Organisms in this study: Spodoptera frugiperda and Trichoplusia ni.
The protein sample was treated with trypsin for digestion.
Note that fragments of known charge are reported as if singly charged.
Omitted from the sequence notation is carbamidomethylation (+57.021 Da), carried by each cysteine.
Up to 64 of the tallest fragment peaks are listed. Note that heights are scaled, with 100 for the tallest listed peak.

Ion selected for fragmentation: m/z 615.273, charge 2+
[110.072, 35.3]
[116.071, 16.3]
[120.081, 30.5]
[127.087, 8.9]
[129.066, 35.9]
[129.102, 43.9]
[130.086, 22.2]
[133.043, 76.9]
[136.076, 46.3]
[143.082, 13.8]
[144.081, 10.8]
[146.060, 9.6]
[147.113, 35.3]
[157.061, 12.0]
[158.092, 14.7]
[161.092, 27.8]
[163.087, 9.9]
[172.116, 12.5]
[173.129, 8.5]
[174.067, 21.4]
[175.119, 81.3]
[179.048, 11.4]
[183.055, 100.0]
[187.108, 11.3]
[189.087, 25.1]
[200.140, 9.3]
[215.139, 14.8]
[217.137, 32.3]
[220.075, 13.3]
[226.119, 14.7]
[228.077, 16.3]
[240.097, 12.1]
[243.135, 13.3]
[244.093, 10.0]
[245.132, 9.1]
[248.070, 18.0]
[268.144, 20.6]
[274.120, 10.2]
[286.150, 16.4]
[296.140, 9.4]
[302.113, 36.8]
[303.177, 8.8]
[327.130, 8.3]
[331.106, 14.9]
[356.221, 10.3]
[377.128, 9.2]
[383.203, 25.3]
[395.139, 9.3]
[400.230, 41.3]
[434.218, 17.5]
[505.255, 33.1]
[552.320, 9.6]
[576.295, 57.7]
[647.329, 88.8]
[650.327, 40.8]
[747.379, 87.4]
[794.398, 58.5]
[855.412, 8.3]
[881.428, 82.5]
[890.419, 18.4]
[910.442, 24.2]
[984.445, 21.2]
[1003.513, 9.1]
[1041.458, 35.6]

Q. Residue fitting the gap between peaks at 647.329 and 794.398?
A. Difference 147.069, in line with phenylalanine (F) (residue mass 147.068).

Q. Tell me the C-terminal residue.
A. That is arginine (R).

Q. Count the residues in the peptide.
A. It contains 11 residues.

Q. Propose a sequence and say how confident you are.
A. TSCSFAAAMQR - firm, 99%

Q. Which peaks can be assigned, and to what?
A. Imm-F at 120.08, Imm-C(cam) at 133.04, y1-17 at 158.09, a2 at 161.09, y1 at 175.12, b2 at 189.09, int AAM at 274.12, y2-17 at 286.15, y2 at 303.18, b3-18 at 331.11, int CSF-18 at 377.13, int CSF at 395.14, y3 at 434.22, y4 at 505.26, y5 at 576.30, y6 at 647.33, y7 at 794.40, y8 at 881.43, y9 at 1041.46

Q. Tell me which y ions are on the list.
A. y1, y2, y3, y4, y5, y6, y7, y8 and y9.

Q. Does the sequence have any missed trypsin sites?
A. Missed cleavages: none.

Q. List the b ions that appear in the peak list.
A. b2.